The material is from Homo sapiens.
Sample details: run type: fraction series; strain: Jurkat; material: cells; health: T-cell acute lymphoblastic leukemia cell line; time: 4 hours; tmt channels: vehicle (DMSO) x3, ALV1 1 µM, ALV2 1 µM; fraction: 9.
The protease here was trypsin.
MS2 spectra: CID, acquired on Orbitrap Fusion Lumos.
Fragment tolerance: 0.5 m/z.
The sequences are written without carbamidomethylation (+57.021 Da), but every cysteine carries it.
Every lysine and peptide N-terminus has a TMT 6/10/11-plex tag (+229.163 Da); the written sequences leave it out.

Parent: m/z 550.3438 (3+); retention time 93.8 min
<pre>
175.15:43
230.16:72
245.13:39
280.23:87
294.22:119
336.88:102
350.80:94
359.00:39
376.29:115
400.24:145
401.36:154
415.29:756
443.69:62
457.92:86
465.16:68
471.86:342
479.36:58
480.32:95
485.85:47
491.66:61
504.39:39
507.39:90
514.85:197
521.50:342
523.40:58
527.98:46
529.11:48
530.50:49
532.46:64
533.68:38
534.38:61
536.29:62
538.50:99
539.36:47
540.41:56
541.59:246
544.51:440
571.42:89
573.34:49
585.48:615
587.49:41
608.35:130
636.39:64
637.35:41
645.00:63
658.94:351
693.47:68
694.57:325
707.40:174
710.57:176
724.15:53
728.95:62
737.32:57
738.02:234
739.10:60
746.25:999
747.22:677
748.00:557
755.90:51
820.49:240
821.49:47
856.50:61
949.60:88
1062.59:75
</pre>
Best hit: KIEIVQFASR
Reliability: 0.99
Chemical formula: C70[13C]8H131N17[15N]2O19; Calculated mass: 1648.0078 Da; Mass error: +1.1 ppm; Protein: Mediator of RNA polymerase II transcription subunit 14 (MED14, O60244); Organism: Homo sapiens; Precursor neutral mass: 1648.010 Da; Order taken from the database: none
Matched peaks:
<pre>
175.15:43 (y1)
230.16:72 (unknown)
245.13:39 (y2-NH3)
280.23:87 (unknown)
294.22:119 (b1++)
336.88:102 (unknown)
350.80:94 (b2++)
359.00:39 (unknown)
376.29:115 (unknown)
400.24:145 (unknown)
401.36:154 (unknown)
415.29:756 (b3++)
443.69:62 (unknown)
457.92:86 (unknown)
465.16:68 (unknown)
471.86:342 (b4++)
479.36:58 (unknown)
480.32:95 (y4)
485.85:47 (unknown)
491.66:61 (unknown)
504.39:39 (unknown)
507.39:90 (unknown)
514.85:197 (unknown)
521.50:342 (b5++)
523.40:58 (unknown)
527.98:46 (unknown)
529.11:48 (unknown)
530.50:49 (unknown)
532.46:64 (unknown)
533.68:38 (unknown)
534.38:61 (unknown)
536.29:62 (unknown)
538.50:99 (unknown)
539.36:47 (unknown)
540.41:56 (unknown)
541.59:246 (unknown)
544.51:440 (parent-H2O+++)
571.42:89 (unknown)
573.34:49 (unknown)
585.48:615 (b6++)
587.49:41 (b1)
608.35:130 (y5)
636.39:64 (unknown)
637.35:41 (unknown)
645.00:63 (unknown)
658.94:351 (b7++)
693.47:68 (unknown)
694.57:325 (b8++)
707.40:174 (y6)
710.57:176 (unknown)
724.15:53 (unknown)
728.95:62 (unknown)
737.32:57 (unknown)
738.02:234 (b9++)
739.10:60 (unknown)
746.25:999 (unknown)
747.22:677 (unknown)
748.00:557 (unknown)
755.90:51 (unknown)
820.49:240 (y7)
821.49:47 (y7 iso1)
856.50:61 (unknown)
949.60:88 (y8)
1062.59:75 (y9)
</pre>